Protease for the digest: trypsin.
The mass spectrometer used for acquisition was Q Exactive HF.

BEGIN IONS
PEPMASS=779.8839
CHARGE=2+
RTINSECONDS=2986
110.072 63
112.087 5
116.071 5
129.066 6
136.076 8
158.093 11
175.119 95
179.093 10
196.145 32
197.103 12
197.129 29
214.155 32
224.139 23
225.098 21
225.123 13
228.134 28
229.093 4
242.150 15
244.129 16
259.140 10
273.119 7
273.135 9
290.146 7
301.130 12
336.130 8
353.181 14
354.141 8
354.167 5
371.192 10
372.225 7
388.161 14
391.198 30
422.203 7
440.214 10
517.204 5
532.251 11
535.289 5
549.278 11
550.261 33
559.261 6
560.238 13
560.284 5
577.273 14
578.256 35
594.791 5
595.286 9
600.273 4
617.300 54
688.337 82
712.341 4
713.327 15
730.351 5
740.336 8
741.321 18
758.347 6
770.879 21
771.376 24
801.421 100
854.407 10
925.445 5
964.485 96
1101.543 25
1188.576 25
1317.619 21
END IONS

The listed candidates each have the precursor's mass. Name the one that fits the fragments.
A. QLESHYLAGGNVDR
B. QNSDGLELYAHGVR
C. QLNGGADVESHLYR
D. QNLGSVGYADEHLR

QLESHYLAGGNVDR, choice A. Matches (b and y ions) = 15 for A, 1 for B, 3 for C and 1 for D.

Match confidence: 0.99
Fragment annotation: 110.072 [Imm-H]; 112.087 [Imm-R-NH3]; 129.066 [int. AG]; 136.076 [Imm-Y]; 158.093 [y(1)-NH3]; 175.119 [y(1)]; 197.103 [int. SH-CO]; 214.155 [a(2)]; 224.139 [b(2)-H2O]; 225.098 [int. SH]; 225.123 [b(2)-NH3]; 229.093 [int. GGN]; 242.150 [b(2)]; 273.119 [y(2)-NH3]; 273.135 [int. HY-CO]; 290.146 [y(2)]; 301.130 [int. HY]; 336.130 [int. ESH-H2O]; 353.181 [b(3)-H2O]; 354.141 [int. ESH]; 354.167 [b(3)-NH3]; 371.192 [b(3)]; 388.161 [int. SHY]; 440.214 [b(4)-H2O]; 517.204 [int. ESHY]; 560.284 [y(5)]; 577.273 [b(5)-H2O]; 578.256 [b(5)-NH3]; 594.791 [y(11)^2+]; 595.286 [b(5)]; 600.273 [y(6)-NH3]; 617.300 [y(6)]; 688.337 [y(7)]; 730.351 [a(6)]; 740.336 [b(6)-H2O]; 741.321 [b(6)-NH3]; 758.347 [b(6)]; 770.879 [precursor-H2O^2+]; 771.376 [precursor-NH3^2+]; 801.421 [y(8)]; 854.407 [b(7)-NH3]; 925.445 [b(8)-NH3]; 964.485 [y(9)]; 1101.543 [y(10)]; 1188.576 [y(11)]; 1317.619 [y(12)]